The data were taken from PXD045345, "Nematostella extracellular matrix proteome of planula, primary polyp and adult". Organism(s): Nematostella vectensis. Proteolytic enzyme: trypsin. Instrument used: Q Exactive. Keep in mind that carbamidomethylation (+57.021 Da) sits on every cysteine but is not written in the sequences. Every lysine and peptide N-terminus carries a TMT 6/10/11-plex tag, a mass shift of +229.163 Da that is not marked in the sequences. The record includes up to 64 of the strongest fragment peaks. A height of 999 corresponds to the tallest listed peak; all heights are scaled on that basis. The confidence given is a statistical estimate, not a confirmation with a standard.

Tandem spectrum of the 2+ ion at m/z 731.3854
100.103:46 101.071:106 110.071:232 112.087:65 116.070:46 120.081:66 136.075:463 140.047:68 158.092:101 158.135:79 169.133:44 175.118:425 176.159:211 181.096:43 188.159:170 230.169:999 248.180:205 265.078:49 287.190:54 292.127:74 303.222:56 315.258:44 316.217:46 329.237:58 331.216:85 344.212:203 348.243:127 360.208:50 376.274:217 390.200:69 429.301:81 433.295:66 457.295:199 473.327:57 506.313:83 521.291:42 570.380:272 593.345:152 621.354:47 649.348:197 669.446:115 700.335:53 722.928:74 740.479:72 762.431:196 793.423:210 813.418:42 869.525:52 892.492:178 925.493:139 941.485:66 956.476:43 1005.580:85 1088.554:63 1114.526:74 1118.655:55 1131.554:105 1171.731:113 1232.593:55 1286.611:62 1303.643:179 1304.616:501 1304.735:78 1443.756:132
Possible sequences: {"TW[Trp->Kynurenin]QLYYQAR": "high, 90%"}
PTMs: oxidation to kynurenine on W2 | Molecular formula: C65[13C]4H101N16[15N]O18 | Calculated monoisotopic mass: 1460.7615 Da | Protein's organism: Nematostella vectensis | Precursor neutral mass: 1460.756 Da | Stretches of unproven order: Q7-A8
Marked peaks:
  230.169 cleaved tag
  136.075 Y immonium
  175.118 y1
  649.348 b3
  762.431 b4
  925.493 b5
  101.071 Q immonium
  1131.554 y8
  158.092 y1-NH3
  331.216 b1
  1114.526 y8-NH3
  941.485 y7
  112.087 R-NH3 immonium
  1088.554 b6
  303.222 a1
  700.335 y5
  621.354 a3
  521.291 b2
  813.418 y6